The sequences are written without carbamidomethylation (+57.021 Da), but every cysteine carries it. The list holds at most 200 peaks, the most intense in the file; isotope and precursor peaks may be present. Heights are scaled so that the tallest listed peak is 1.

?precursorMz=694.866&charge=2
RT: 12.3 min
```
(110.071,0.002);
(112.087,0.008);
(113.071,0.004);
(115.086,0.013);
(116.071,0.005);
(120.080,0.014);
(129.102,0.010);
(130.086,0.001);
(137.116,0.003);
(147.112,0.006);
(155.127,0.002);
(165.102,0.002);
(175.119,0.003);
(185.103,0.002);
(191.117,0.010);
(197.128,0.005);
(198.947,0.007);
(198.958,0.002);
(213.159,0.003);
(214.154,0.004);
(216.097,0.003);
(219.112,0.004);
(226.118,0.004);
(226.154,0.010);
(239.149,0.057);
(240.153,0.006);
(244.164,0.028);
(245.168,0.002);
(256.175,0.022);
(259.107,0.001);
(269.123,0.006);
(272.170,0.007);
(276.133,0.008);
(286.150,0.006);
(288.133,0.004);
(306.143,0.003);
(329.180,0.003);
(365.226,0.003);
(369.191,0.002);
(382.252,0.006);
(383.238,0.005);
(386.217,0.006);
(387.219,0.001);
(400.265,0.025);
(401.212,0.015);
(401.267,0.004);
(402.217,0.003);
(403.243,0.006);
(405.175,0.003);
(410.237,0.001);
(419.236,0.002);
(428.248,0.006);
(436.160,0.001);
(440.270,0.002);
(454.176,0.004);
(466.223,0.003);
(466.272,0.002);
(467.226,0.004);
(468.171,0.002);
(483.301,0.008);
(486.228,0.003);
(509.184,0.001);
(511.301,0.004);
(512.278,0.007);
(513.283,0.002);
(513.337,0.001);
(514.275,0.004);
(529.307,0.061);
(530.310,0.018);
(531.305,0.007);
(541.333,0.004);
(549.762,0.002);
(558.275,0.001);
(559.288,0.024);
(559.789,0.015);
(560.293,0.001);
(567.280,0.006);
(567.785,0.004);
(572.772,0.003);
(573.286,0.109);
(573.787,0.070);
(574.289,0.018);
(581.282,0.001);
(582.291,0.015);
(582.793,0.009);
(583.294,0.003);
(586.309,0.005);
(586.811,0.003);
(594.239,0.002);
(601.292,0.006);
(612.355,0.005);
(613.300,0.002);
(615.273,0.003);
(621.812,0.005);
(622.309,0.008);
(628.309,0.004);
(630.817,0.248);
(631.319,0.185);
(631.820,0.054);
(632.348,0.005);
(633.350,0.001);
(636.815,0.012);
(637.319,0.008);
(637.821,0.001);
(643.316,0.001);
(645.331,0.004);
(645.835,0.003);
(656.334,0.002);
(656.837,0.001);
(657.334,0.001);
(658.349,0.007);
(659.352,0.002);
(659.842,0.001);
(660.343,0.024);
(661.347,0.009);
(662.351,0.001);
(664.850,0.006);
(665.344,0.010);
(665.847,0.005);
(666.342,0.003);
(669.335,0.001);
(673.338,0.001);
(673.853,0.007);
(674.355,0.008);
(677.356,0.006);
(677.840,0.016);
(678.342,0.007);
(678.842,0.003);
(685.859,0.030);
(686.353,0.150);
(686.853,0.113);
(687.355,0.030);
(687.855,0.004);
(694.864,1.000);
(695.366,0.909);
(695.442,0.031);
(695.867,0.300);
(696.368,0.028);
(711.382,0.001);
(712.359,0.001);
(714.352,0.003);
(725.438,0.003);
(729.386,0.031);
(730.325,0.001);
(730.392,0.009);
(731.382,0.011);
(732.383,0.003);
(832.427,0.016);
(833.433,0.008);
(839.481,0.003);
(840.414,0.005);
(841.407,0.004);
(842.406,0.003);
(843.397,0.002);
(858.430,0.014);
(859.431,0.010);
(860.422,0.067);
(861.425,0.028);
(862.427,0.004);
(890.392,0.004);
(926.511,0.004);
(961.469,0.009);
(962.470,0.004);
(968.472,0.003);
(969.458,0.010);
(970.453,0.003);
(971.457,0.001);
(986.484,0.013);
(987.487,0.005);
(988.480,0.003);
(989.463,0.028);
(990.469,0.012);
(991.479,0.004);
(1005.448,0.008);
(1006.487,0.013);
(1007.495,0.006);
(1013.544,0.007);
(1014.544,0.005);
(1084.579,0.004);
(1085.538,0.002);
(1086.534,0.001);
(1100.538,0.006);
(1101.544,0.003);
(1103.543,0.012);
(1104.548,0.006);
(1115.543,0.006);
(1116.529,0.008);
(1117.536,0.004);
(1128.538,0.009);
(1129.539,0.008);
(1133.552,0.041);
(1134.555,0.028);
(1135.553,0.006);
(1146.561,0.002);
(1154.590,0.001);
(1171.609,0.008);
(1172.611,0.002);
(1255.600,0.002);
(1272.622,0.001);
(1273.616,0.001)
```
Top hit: VRFQEAEERPK, very high, 99%
Mods: none
Elemental formula: C60H97N19O19
Bonds covered: 10 of 10
Source protein: Heat shock protein 105 kDa (HSPH1, Q92598)
Species: Homo sapiens
Peak assignments:
147.112  y1 +K
244.164  y2 +P
400.265  y3 +R
529.307  y4 +E
658.349  y5 +E
729.386  y6 +A
858.430  y7 +E
986.484  y8 +Q
1133.552  y9 +F
567.280  y9++
645.331  y10++ +R
256.175  b2 +VR
403.243  b3 +F
531.305  b4 +Q
660.343  b5 +E
731.382  b6 +A
860.422  b7 +E
989.463  b8 +E
573.286  b9++ +R
621.812  b10++ +P
129.102  y1-H2O
130.086  y1-NH3
226.154  y2-H2O
382.252  y3-H2O
383.238  y3-NH3
511.301  y4-H2O
512.278  y4-NH3
711.382  y6-H2O
712.359  y6-NH3
840.414  y7-H2O
841.407  y7-NH3
968.472  y8-H2O
969.458  y8-NH3
1115.543  y9-H2O
1116.529  y9-NH3
558.275  y9-H2O++
1272.622  y10-NH3
636.815  y10-NH3++
239.149  b2-NH3
386.217  b3-NH3
514.275  b4-NH3
643.316  b5-NH3
714.352  b6-NH3
843.397  b7-NH3
486.228  b8-H2O++
1128.538  b9-NH3
613.300  b10-NH3++
632.348  a5
832.427  a7
961.469  a8
685.859  precursor-H2O++
686.353  precursor-NH3++
694.864  precursor++
276.133  internal FQ
286.150  internal ER
405.175  internal FQE
112.087  immonium R-NH3
120.080  immonium F
240.153  b2-NH3 M+1
245.168  y2 M+1
387.219  b3-NH3 M+1
401.267  y3 M+1
513.283  y4-NH3 M+1
530.310  y4 M+1
567.785  y9++ M+1
573.787  b9++ M+1
574.289  b9++ M+2
633.350  a5 M+1
637.319  y10-NH3++ M+1
637.821  y10-NH3++ M+2
645.835  y10++ M+1
659.352  y5 M+1
661.347  b5 M+1
662.351  b5 M+2
686.853  precursor-NH3++ M+1
687.355  precursor-NH3++ M+2
687.855  precursor-NH3++ M+3
695.366  precursor++ M+1
695.867  precursor++ M+2
696.368  precursor++ M+3
730.392  y6 M+1
732.383  b6 M+1
833.433  a7 M+1
842.406  y7-NH3 M+1
859.431  y7 M+1
861.425  b7 M+1
862.427  b7 M+2
962.470  a8 M+1
970.453  y8-NH3 M+1
971.457  y8-NH3 M+2
987.487  y8 M+1
990.469  b8 M+1
991.479  b8 M+2
1117.536  y9-NH3 M+1
1129.539  b9-NH3 M+1
1134.555  y9 M+1
1135.553  y9 M+2
1273.616  y10-NH3 M+1

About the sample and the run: Sample origin: Homo sapiens. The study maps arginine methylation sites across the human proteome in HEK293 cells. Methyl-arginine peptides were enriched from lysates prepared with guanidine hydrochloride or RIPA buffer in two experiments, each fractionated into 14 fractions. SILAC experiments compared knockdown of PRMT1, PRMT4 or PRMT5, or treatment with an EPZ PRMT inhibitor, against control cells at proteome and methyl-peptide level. Sample details: strain: HEK293; material: cells; extract: total proteome; method: SILAC labelling; fraction: 13. The digestion used trypsin. The method of fragmentation was HCD.